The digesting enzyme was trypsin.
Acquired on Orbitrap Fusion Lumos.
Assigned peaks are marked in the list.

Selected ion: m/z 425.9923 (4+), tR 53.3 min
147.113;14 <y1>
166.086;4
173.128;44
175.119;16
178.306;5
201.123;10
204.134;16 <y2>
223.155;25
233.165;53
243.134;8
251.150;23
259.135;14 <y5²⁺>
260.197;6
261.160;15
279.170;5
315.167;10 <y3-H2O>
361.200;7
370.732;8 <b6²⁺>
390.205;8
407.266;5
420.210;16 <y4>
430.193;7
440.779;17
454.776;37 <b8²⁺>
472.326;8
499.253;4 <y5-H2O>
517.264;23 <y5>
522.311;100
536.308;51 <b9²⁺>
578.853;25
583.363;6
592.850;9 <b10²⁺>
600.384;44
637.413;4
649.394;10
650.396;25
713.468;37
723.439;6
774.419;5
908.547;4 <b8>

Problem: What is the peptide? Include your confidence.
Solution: LRLSNRPAYLPSEGK - 99%

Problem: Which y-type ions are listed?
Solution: y1, y2, y4 and y5.

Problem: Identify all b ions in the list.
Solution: b6, b8, b9 and b10.

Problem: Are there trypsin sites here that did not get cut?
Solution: The missed-cleavage count is 1, with no cut after R2.